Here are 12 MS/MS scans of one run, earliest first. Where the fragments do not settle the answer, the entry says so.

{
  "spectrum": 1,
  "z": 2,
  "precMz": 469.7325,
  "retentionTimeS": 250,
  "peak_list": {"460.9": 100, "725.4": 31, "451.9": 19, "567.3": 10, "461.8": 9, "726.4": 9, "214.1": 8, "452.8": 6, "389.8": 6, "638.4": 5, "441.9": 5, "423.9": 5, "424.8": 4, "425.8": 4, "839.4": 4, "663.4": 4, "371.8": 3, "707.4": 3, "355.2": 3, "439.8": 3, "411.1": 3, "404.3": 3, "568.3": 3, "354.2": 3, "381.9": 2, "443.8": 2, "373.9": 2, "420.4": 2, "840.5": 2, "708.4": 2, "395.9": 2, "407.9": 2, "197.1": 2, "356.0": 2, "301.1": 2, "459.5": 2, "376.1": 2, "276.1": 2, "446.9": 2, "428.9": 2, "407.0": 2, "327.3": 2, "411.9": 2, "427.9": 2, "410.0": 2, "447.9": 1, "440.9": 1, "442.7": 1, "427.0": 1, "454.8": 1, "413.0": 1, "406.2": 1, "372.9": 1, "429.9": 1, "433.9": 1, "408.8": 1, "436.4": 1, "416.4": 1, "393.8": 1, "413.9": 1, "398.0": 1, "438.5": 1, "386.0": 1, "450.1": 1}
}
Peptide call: no confident match

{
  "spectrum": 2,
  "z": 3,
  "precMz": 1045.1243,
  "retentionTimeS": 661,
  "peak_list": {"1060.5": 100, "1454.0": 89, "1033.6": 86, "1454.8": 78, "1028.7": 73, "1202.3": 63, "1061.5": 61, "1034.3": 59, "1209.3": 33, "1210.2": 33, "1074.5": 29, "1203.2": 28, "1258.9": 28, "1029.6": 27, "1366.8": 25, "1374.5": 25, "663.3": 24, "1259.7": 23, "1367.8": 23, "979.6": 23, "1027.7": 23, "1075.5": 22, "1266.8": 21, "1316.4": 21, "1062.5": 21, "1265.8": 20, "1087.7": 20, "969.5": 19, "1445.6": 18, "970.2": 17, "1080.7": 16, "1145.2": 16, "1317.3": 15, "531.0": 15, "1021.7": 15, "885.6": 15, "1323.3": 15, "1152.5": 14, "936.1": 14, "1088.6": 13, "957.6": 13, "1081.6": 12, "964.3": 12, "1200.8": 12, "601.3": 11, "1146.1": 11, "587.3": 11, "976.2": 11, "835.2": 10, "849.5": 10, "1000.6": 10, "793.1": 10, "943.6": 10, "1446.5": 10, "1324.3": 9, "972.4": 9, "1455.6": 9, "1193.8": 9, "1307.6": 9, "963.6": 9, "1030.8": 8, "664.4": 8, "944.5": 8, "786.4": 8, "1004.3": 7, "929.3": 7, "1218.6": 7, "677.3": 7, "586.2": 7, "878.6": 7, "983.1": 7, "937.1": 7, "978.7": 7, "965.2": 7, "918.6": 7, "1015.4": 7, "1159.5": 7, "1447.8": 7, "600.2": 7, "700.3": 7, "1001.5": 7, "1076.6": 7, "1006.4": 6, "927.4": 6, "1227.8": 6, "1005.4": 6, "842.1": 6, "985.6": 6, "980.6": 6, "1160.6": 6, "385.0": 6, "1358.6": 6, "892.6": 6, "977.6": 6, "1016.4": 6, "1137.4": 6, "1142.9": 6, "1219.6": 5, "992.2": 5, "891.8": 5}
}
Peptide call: no reliable match

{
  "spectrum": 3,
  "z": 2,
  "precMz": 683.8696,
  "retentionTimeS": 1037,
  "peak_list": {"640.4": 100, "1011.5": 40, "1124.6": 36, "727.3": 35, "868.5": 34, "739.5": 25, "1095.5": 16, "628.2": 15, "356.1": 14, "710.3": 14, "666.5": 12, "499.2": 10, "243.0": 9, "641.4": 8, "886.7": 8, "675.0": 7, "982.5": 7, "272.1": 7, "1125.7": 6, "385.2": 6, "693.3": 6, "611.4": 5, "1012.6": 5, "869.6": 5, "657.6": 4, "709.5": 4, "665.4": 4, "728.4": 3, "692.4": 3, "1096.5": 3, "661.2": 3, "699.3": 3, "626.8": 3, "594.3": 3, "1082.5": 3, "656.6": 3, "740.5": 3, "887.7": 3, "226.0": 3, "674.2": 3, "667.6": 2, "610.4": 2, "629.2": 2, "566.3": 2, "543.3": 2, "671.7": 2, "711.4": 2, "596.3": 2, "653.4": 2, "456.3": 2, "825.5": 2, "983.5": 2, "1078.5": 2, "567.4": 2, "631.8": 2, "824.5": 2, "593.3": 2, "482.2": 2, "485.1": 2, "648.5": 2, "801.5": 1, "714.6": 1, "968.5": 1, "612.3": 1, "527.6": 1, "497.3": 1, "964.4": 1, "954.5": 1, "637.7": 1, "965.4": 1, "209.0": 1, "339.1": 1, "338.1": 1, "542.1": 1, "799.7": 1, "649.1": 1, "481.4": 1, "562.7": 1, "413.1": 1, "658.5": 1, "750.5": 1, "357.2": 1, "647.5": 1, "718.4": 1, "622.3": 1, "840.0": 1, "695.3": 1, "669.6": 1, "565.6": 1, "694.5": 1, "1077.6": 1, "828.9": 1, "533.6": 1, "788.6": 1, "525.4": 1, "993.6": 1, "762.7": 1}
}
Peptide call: NQLE(+14.02)EVPSALPR
Est. probability: 0.90
Calculated monoisotopic mass: 1365.7252 Da
Order not shown by the fragments: S8-A9, P11-R12
Fragment ions:
- 226.0: b2-NH3
- 243.0: b2
- 272.1: y2
- 356.1: b3
- 357.2: b3 isotope
- 385.2: y3
- 499.2: b4
- 543.3: y5
- 610.4: b5-H2O
- 611.4: b5-NH3
- 612.3: b5-NH3 isotope
- 626.8: y11++
- 628.2: b5
- 629.2: b5 isotope
- 640.4: y6
- 641.4: y6 isotope
- 675.0: p-H2O++
- 699.3: a6
- 710.3: b6-NH3
- 711.4: b6-NH3 isotope
- 727.3: b6
- 728.4: b6 isotope
- 739.5: y7
- 740.5: y7 isotope
- 868.5: y8
- 869.6: y8 isotope
- 982.5: b9
- 983.5: b9 isotope
- 1011.5: y9
- 1012.6: y9 isotope
- 1095.5: b10
- 1096.5: b10 isotope
- 1124.6: y10
- 1125.7: y10 isotope

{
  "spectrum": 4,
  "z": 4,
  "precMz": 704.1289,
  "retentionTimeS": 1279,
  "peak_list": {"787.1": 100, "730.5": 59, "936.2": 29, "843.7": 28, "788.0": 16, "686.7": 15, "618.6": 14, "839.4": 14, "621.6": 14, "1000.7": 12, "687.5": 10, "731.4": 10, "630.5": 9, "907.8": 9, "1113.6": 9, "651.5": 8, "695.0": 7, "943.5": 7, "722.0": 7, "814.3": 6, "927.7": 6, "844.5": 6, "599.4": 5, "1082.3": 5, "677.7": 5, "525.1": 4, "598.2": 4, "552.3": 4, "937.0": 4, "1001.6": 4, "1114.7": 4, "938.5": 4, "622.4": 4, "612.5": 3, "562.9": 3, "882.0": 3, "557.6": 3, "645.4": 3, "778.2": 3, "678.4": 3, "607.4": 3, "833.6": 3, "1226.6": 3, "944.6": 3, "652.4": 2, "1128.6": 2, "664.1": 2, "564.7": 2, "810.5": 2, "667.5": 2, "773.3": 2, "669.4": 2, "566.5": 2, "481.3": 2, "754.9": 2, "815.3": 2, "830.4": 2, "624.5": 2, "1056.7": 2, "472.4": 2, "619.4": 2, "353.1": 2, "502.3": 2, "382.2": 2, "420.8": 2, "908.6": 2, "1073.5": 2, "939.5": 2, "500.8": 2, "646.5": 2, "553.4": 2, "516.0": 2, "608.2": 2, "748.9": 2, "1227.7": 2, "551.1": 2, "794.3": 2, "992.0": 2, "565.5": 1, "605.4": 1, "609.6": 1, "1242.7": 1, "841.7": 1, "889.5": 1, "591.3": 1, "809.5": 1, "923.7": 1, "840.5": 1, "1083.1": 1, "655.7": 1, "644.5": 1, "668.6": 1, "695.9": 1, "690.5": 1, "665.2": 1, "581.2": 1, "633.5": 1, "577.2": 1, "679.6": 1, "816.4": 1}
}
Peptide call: GLKPGVVYEGQLISIQQYGHQE(+14.02)VTR
Est. probability: 0.85
Alternative assignments: something else - 0.15
Calculated monoisotopic mass: 2812.4872 Da
Order not shown by the fragments: G1-K3, P4-V6, Y8-E9, Q16-R25
Fragment ions:
- 552.3: b6
- 553.4: b6 isotope
- 618.6: y16-H2O+++
- 621.6: b12++
- 630.5: y10++
- 651.5: b7
- 652.4: b7 isotope
- 686.7: y11++
- 730.5: y12++
- 787.1: y13++
- 839.4: y22+++
- 843.7: y14++
- 907.8: y15++
- 936.2: y16++
- 943.5: b9
- 944.6: b9 isotope
- 1000.7: y17++ or b10
- 1082.3: y18++
- 1113.6: y9-H2O
- 1114.7: y9-H2O isotope
- 1128.6: b11

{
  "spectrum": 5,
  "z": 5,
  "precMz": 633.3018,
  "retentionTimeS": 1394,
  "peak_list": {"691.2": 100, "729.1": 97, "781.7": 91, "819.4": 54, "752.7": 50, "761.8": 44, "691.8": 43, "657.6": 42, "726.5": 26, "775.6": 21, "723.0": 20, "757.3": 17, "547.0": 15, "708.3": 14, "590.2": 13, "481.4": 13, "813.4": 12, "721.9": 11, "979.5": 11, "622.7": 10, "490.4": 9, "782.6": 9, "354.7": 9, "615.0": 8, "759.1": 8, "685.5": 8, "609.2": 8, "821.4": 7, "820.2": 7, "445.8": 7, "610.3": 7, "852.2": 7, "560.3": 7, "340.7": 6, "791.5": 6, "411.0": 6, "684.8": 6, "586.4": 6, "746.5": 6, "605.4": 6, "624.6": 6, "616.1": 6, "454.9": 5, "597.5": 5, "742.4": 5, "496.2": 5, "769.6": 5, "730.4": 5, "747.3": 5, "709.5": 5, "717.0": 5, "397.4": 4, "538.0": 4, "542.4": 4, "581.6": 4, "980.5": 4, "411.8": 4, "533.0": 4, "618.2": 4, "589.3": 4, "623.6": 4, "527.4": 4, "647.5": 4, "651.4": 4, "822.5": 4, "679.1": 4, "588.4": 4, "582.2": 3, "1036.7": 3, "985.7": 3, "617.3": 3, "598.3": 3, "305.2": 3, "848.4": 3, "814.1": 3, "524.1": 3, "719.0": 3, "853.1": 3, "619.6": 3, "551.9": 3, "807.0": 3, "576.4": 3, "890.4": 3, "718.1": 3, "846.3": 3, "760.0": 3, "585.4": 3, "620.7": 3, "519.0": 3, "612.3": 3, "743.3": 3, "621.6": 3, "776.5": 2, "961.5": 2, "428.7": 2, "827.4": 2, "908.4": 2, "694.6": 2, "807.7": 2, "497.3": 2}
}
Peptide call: C(+71.04)SPHLVLSALTSDNHGATYAFSGTHYWR
Est. probability: 0.70
Alternative assignments: something else - 0.30
Fragment ions:
- 354.7: b6++
- 490.4: b9++
- 496.2: b4
- 547.0: b10++
- 590.2: y15+++
- 609.2: b5
- 657.6: y17+++
- 691.2: y18+++
- 708.3: b6
- 709.5: b6 isotope
- 729.1: y19+++
- 752.7: y20+++
- 759.1: y13++
- 781.7: y21+++
- 819.4: y6
- 820.2: y6 isotope
- 821.4: b7
- 822.5: b7 isotope
- 908.4: b8
- 979.5: b9
- 980.5: b9 isotope

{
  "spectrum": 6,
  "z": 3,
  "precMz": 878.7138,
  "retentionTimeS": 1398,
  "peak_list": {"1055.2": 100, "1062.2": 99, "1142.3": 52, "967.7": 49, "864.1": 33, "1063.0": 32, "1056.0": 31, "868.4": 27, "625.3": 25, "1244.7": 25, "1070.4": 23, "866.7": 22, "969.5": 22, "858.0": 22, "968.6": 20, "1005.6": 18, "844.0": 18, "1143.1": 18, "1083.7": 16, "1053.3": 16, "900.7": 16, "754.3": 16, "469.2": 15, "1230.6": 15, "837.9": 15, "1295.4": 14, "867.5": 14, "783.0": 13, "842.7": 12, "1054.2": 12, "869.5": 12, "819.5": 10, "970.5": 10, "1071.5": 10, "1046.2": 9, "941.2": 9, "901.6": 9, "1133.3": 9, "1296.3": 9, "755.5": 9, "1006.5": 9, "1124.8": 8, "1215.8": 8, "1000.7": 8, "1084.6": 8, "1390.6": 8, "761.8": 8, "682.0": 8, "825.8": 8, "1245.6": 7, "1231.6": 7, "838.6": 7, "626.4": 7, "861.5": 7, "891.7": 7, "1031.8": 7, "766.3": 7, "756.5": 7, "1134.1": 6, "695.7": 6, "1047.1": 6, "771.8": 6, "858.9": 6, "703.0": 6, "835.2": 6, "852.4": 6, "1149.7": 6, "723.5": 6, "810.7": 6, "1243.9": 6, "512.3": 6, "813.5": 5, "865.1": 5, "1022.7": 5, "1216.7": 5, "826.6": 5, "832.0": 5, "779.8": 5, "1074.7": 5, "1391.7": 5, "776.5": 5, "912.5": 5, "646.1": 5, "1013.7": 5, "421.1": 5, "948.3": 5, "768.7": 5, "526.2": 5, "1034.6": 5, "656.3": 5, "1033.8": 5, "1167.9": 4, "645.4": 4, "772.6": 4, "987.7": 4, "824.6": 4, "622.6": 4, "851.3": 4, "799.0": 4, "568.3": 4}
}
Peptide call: FGFC(+57.02)PMAAHEEIC(+71.04)TTNEGVMYR
Est. probability: 0.90
Calculated monoisotopic mass: 2633.1171 Da
Order not shown by the fragments: F1-F3, P5-A7, A8-I12, M20-Y21
Fragment ions:
- 469.2: y3
- 512.3: b4
- 568.3: y4
- 625.3: y5
- 626.4: y5 isotope
- 754.3: y6
- 783.0: b13++
- 868.4: y7
- 869.5: y7 isotope
- 912.5: y15++
- 941.2: b16++
- 969.5: y8
- 970.5: y8 isotope
- 1005.6: b17++
- 1062.2: y18++
- 1070.4: y9
- 1071.5: y9 isotope
- 1083.7: b19++
- 1142.3: y19++
- 1230.6: b21++
- 1390.6: b12
- 1391.7: b12 isotope

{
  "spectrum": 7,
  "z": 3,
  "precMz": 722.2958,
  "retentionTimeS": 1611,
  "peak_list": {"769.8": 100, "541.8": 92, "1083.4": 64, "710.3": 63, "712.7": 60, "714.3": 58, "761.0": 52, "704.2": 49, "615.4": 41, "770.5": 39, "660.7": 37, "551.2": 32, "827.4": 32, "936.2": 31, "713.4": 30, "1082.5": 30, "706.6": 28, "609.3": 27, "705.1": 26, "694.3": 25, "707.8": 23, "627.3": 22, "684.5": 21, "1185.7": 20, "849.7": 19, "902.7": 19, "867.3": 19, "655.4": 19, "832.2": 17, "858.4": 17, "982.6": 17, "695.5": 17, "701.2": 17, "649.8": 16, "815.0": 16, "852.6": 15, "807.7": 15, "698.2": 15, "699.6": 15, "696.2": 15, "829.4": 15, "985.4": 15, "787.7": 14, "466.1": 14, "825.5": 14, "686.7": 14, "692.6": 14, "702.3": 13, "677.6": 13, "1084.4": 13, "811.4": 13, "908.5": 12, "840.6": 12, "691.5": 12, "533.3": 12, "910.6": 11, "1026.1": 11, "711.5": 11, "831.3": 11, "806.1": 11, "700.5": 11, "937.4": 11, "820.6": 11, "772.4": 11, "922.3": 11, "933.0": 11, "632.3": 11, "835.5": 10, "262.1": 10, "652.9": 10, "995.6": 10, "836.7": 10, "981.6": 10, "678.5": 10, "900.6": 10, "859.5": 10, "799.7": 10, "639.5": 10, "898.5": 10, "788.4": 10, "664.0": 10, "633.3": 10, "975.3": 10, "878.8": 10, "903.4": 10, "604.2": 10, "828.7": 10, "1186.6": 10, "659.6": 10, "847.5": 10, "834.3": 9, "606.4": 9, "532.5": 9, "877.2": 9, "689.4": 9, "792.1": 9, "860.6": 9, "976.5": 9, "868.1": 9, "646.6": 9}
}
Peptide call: no peptide assigned

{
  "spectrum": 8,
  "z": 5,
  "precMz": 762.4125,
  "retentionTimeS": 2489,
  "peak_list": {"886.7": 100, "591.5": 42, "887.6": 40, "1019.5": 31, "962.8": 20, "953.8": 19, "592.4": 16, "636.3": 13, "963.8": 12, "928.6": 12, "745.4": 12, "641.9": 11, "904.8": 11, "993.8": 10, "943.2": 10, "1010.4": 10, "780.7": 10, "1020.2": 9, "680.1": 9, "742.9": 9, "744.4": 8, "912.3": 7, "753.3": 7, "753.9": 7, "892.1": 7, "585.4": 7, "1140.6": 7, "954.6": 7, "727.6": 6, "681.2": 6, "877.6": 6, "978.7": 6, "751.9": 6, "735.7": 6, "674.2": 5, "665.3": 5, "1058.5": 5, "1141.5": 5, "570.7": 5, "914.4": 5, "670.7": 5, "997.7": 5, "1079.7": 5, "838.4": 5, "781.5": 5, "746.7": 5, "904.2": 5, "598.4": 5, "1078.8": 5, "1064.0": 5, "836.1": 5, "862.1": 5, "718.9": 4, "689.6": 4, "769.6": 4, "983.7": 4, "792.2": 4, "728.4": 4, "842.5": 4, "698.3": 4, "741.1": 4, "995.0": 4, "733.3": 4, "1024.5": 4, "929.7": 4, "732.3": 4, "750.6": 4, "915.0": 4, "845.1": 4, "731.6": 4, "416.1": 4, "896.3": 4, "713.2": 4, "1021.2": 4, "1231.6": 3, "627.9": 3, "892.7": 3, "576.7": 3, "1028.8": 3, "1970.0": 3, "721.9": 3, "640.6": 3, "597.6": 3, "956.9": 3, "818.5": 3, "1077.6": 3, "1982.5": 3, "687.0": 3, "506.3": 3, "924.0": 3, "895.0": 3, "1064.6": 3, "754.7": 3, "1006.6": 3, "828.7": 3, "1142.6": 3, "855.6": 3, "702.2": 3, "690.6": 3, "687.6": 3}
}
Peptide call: VPTAIHQLYLDSNKIETIPN(+0.98)GYFKSFPNLAFIR
Est. probability: 0.90
Alternative assignments: VPTAIHQLYLDSNKIETIPNGYFKSFPN(+0.98)LAFIR - 0.05
Calculated monoisotopic mass: 3807.0036 Da
Order not shown by the fragments: V1-T17, P19-K24, S25-L29, A30-R33
Fragment ions for the first candidate:
- 506.3: y4
- 636.3: b17-H2O+++
- 680.1: b18+++
- 780.7: y13++ or y20-NH3+++
- 842.5: b8-H2O
- 886.7: y15++
- 943.2: y16++
- 953.8: b17-H2O++
- 962.8: b17++
- 993.8: y17++ or b26+++
- 1006.6: b9-NH3
- 1010.4: b18-H2O++ or b18-NH3++
- 1019.5: b18++
- 1064.6: y9

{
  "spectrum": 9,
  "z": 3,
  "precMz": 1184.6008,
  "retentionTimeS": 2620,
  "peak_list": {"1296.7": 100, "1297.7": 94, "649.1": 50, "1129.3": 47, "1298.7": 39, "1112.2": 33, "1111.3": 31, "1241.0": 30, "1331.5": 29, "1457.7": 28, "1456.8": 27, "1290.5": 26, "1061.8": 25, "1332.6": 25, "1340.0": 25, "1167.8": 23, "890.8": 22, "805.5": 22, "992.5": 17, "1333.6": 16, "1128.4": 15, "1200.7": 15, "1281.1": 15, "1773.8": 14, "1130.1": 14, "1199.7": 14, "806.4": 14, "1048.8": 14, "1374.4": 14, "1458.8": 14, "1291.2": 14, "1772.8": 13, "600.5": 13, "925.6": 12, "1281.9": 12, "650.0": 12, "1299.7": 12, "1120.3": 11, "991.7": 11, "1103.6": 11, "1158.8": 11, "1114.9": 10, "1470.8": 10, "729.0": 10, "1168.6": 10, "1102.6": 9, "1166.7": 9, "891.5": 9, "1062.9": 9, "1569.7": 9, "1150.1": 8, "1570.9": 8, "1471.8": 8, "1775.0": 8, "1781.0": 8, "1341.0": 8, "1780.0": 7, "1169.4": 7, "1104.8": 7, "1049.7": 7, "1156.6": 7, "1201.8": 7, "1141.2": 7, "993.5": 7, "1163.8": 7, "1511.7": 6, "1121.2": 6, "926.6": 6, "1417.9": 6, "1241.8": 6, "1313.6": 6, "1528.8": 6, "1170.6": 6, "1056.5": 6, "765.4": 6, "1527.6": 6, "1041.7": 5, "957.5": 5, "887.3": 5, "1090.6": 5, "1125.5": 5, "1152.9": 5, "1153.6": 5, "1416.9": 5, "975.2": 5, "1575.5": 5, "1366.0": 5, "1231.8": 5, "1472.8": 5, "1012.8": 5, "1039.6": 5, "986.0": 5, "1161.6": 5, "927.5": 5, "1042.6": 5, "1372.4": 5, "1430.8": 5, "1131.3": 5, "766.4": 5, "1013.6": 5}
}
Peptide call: not identified

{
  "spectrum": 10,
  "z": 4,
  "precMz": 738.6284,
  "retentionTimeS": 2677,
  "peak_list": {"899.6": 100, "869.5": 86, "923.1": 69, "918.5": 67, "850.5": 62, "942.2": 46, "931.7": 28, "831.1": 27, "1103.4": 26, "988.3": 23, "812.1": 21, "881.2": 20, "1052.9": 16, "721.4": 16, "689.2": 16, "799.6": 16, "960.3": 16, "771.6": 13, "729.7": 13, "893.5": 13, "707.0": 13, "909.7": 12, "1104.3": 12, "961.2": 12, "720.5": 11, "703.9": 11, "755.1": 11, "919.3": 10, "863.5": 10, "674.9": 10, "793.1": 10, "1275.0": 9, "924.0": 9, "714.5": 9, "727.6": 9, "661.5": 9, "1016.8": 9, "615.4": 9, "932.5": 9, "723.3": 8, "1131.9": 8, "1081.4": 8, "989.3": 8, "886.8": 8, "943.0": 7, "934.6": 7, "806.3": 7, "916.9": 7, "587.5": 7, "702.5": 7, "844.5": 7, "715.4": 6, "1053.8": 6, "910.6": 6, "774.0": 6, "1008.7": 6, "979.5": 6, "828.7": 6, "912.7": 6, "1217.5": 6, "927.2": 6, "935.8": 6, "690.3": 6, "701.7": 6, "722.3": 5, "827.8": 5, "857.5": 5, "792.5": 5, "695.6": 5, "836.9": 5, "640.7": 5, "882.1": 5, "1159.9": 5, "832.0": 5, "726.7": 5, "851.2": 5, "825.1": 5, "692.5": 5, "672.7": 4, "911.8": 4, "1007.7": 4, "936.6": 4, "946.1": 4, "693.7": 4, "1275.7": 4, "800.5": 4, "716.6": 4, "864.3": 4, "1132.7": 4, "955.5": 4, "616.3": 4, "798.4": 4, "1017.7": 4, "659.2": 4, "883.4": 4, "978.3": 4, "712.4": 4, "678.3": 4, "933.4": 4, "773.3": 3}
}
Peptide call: no confident match

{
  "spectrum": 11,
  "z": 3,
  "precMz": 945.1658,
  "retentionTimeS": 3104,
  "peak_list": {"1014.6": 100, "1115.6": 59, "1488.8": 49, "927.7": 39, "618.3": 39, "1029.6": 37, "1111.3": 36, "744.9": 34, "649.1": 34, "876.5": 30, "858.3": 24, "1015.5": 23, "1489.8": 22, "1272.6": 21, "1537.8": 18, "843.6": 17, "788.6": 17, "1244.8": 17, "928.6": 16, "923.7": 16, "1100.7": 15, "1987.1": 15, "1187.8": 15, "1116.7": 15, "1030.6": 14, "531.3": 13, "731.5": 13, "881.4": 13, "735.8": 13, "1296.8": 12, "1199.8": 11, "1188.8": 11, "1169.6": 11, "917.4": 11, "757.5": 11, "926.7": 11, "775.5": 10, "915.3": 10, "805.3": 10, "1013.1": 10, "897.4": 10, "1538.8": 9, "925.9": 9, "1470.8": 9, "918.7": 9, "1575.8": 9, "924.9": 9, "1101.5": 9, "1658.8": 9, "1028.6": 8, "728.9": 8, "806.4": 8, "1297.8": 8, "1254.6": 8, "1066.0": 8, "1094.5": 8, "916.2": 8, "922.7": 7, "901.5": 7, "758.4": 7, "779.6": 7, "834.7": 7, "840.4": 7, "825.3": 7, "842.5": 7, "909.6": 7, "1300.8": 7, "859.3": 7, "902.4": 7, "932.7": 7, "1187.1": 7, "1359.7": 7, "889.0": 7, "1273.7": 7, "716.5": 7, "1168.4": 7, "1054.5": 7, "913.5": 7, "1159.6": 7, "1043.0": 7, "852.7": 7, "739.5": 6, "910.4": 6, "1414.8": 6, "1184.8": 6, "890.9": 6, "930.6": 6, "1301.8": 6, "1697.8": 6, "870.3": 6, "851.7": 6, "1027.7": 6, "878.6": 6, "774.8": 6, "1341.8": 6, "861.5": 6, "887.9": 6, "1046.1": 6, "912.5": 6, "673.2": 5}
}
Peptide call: WSPELPVC(+57.02)APIIC(+71.04)PPPSIPTFATLR
Est. probability: 0.40
Alternative assignments: something else - 0.60
Fragment ions:
- 649.1: y12++
- 735.8: y13++
- 805.3: y7
- 897.4: y16++
- 901.5: y8-NH3
- 915.3: b16++
- 1013.1: y18++
- 1111.3: y20++
- 1187.8: b21++
- 1199.8: y11
- 1296.8: y12
- 1297.8: y12 isotope
- 1470.8: y13
- 1537.8: b13
- 1538.8: b13 isotope

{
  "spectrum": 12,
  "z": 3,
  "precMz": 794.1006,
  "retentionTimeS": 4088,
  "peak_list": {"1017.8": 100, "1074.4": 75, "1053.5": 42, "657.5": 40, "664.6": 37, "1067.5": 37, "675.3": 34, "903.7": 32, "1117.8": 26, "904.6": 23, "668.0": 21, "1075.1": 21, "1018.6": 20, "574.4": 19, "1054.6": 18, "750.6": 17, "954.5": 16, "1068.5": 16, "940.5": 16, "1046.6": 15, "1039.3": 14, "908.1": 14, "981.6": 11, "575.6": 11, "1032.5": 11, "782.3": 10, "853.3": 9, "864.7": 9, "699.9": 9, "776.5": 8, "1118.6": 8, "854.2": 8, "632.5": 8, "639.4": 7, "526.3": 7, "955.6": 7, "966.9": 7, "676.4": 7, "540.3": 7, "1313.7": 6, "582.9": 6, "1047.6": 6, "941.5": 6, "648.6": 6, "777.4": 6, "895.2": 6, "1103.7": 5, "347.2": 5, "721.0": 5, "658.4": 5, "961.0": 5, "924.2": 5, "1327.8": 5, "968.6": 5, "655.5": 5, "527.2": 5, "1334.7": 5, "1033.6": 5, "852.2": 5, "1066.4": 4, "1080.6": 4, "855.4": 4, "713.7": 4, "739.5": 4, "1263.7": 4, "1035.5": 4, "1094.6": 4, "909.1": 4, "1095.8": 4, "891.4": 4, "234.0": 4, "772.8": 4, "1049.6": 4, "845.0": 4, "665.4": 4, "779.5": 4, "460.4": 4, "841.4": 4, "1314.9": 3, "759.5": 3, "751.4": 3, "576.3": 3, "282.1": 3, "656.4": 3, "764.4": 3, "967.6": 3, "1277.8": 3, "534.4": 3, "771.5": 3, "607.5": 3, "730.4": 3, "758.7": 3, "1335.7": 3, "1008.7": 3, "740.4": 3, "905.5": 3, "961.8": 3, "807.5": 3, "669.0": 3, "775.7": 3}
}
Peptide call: VPTADLEDVLPLAE(+14.02)DITNILSK
Est. probability: 0.70
Alternative assignments: VPTADLE(+14.02)DVLPLAEDITNILSK - 0.10; VPTAD(+14.02)LEDVLPLAEDITNILSK - 0.05; something else - 0.15
Fragment ions for the first candidate:
- 234.0: y2
- 347.2: y3
- 460.4: y4
- 574.4: y5
- 575.6: b11++
- 664.6: y12++
- 668.0: b13++
- 675.3: y6
- 676.4: y6 isotope
- 721.0: y13++
- 841.4: b8
- 853.3: b16++
- 903.7: y8
- 904.6: y8 isotope
- 940.5: b9
- 941.5: b9 isotope
- 1017.8: b19++
- 1035.5: b10-H2O
- 1046.6: y9
- 1047.6: y9 isotope
- 1053.5: b10
- 1054.6: b10 isotope
- 1074.4: b20++
- 1117.8: b21++ or y10
- 1263.7: b12
- 1327.8: y12
- 1334.7: b13
- 1335.7: b13 isotope

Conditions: Biological source: Homo sapiens. The sample: clinical group: herniated disc. Peptides were generated by digestion with trypsin. Which instrument and fragmentation? LTQ Orbitrap Velos and CID. Fragment masses are of low resolution, good to about 0.5 m/z.